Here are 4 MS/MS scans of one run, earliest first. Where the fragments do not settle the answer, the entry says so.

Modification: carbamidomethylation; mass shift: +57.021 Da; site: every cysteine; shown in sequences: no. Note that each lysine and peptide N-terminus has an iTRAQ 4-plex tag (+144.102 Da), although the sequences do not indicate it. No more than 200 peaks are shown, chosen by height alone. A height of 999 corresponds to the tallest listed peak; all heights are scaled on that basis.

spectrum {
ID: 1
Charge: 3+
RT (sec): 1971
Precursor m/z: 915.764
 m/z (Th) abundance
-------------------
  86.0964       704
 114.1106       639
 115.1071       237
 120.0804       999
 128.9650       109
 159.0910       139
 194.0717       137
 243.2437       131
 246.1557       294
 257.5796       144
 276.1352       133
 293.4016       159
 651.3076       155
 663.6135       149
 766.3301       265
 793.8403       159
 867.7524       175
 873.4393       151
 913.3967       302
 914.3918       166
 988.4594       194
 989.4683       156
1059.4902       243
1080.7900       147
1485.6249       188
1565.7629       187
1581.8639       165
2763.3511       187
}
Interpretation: IYDDDFFQNLDGVAN(deam)ALDNVDAR - 90%
Mods: deamidation on N15
Calculated mass: 2744.2688 Da
Measured neutral mass: 2744.270 Da
Matched peaks: [(246.1557, "y2"), (873.4393, "y8"), (988.4594, "y9"), (1059.4902, "y10"), (651.3076, "b4"), (766.3301, "b5"), (913.3967, "b6"), (86.0964, "imm. L/I"), (120.0804, "imm. F"), (114.1106, "tag reporter"), (115.1071, "tag reporter"), (914.3918, "b6 13C"), (989.4683, "y9 13C")]

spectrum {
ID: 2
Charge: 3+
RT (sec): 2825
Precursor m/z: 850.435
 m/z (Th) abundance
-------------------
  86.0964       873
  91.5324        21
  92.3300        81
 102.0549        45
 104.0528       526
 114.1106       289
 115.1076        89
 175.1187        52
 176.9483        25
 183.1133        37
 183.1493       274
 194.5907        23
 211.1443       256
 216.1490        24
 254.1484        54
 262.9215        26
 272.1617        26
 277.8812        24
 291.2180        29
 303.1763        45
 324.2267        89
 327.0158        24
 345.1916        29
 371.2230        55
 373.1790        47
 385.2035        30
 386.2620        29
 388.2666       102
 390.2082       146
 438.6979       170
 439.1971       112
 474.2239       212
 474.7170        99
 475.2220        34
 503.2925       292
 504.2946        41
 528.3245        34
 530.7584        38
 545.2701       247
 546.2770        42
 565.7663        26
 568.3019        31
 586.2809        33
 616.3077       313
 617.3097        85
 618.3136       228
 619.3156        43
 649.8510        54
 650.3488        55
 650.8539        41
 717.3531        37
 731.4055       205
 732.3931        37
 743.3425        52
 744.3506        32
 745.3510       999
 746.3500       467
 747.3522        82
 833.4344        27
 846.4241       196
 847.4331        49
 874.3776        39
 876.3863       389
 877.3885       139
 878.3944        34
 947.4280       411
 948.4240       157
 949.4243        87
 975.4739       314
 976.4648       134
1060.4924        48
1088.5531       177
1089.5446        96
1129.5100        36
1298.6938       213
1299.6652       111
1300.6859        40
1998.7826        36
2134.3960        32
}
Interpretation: AEEAAEMAISSP(ox)LLEDIDLSGAR isolated at M+1 - 90%
Mods: oxidation on P12
Calculated mass: 2547.2496 Da
Measured neutral mass: 2548.283 Da (M+1 peak)
Matched peaks: [(175.1187, "y1"), (303.1763, "y3"), (390.2082, "y4"), (503.2925, "y5"), (618.3136, "y6"), (731.4055, "y7"), (846.4241, "y8"), (975.4739, "y9"), (1088.5531, "y10"), (216.1490, "b1"), (345.1916, "b2"), (474.2239, "b3"), (545.2701, "b4"), (616.3077, "b5"), (745.3510, "b6"), (876.3863, "b7"), (947.4280, "b8"), (1060.4924, "b9"), (373.1790, "y4-NH3"), (1129.5100, "b10-H2O"), (717.3531, "a6"), (254.1484, "int(AIS-H2O)"), (272.1617, "int(AIS)"), (86.0964, "imm. L/I"), (102.0549, "imm. E"), (104.0528, "imm. M"), (114.1106, "tag reporter"), (115.1076, "tag reporter"), (504.2946, "y5 13C"), (546.2770, "b4 13C"), (617.3097, "b5 13C"), (619.3156, "y6 13C"), (746.3500, "b6 13C"), (747.3522, "b6 13C2"), (847.4331, "y8 13C"), (877.3885, "b7 13C"), (878.3944, "b7 13C2"), (948.4240, "b8 13C"), (949.4243, "b8 13C2")]

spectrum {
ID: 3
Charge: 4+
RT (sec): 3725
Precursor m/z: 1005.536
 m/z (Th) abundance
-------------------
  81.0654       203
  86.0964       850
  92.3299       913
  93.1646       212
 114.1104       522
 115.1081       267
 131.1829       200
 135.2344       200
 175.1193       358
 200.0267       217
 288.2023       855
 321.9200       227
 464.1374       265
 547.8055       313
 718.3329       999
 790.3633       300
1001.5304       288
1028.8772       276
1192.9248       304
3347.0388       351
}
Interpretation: RVEFVTFAPAPPAQSPEEPVGAPAVQSILVAGEEDIR isolated at M+1 - 55%
Measured neutral mass: 4018.115 Da (M+1 peak)
Matched peaks: [(175.1193, "y1"), (288.2023, "y2"), (718.3329, "y6"), (1001.5304, "y9"), (547.8055, "b8++"), (86.0964, "imm. L/I"), (114.1104, "tag reporter"), (115.1081, "tag reporter")]

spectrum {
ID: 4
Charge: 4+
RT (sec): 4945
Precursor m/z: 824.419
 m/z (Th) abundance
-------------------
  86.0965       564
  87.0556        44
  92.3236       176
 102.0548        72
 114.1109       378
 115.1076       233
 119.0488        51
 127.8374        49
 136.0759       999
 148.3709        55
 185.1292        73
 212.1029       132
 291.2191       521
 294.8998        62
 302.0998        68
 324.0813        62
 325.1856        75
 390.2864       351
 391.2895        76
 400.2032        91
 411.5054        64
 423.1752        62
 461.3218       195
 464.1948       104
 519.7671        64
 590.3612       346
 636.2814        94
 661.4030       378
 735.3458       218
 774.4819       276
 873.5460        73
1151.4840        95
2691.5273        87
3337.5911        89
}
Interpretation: GM(ox)N(deam)TAVGDEGGYAPNLGSNAEALAVIAEAVK - 85%
Mods: oxidation on M2 and deamidation on N3
Calculated mass: 3293.6329 Da
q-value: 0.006
Measured neutral mass: 3293.647 Da
Matched peaks: [(291.2191, "y1"), (390.2864, "y2"), (461.3218, "y3"), (590.3612, "y4"), (661.4030, "y5"), (774.4819, "y6"), (873.5460, "y7"), (464.1948, "b3"), (636.2814, "b5"), (735.3458, "b6"), (185.1292, "int(AL)"), (212.1029, "int(PN)"), (302.0998, "int(GDE)"), (325.1856, "int(PNL)"), (86.0965, "imm. L/I"), (87.0556, "imm. N"), (102.0548, "imm. E"), (136.0759, "imm. Y"), (114.1109, "tag reporter"), (115.1076, "tag reporter"), (391.2895, "y2 13C")]

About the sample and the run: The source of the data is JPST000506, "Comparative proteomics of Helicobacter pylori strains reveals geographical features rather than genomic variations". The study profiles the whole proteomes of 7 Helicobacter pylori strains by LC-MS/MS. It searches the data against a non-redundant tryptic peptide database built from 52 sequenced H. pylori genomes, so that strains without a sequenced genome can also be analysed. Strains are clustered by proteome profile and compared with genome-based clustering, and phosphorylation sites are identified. Digestion of the proteins employed trypsin.